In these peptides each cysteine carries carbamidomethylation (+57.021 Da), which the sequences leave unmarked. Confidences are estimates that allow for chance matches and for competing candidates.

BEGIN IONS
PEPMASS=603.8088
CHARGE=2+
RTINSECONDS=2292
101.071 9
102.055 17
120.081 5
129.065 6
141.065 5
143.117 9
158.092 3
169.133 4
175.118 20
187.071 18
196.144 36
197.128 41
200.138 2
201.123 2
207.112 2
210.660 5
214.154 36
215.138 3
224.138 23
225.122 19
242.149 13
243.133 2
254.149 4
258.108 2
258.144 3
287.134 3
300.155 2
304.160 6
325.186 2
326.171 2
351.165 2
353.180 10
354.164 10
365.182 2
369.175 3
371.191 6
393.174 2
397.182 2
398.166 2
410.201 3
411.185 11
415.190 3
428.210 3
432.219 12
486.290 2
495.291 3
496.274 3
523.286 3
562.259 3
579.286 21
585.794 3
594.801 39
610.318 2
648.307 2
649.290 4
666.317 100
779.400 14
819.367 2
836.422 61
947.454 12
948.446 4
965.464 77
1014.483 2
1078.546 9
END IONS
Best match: QLEGISFQER (prob. 0.99)
Modifications: none | Molecular formula: C52H83N15O18 | Monoisotopic mass: 1205.6041 Da | Precursor mass error: -0.8 ppm | Share of listed intensity explained: 81% | Bond coverage: 9 of 9 | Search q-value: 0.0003 | Protein: Protein D2-like (LOC116291164, A0A6P8HEJ6) | Position in protein: 153-162 | Order not fixed by the main ion series: none
Peak labels: 175.118 = y1 +R, 304.160 = y2 +E, 432.219 = y3 +Q, 579.286 = y4 +F, 666.317 = y5 +S, 779.400 = y6 +I, 836.422 = y7 +G, 965.464 = y8 +E, 1078.546 = y9 +L, 242.149 = b2 +QL, 371.191 = b3 +E, 428.210 = b4 +G, 158.092 = y1-NH3, 287.134 = y2-NH3, 415.190 = y3-NH3, 562.259 = y4-NH3, 648.307 = y5-H2O, 649.290 = y5-NH3, 947.454 = y8-H2O, 948.446 = y8-NH3, 224.138 = b2-H2O, 225.122 = b2-NH3, 353.180 = b3-H2O, 354.164 = b3-NH3, 410.201 = b4-H2O, 411.185 = b4-NH3, 523.286 = b5-H2O, 610.318 = b6-H2O, 1014.483 = b9-H2O, 101.071 = a1, 214.154 = a2, 594.801 = parent-H2O²⁺, 187.071 = internal EG, 201.123 = internal IS, 215.138 = internal LE-CO, 243.133 = internal LE, 258.108 = internal QE, 258.144 = internal GIS, 300.155 = internal LEG, 102.055 = immonium E, 120.081 = immonium F

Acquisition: Origin (species): Actinia fragacea. Proteins were digested with trypsin. MS used: Q Exactive HF.